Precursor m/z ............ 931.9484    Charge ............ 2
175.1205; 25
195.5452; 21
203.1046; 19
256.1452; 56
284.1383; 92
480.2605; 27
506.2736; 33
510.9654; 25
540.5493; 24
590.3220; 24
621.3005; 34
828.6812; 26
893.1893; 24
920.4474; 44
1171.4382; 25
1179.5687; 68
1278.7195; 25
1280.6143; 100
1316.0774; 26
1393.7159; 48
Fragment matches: 175.1205 (y1) | 256.1452 (int(PW-CO)) | 284.1383 (int(PW)) | 506.2736 (y3) | 621.3005 (y4) | 920.4474 (y7) | 1179.5687 (y10) | 1280.6143 (y11)
Candidate sequences:
#1 DAPWLTSTAALDDLW[+31.9898]R: 40%
#2 something unlisted: 60%
Measured neutral mass: 1861.882 Da

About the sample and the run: Digestion: trypsin. Instrument: Q Exactive, HCD.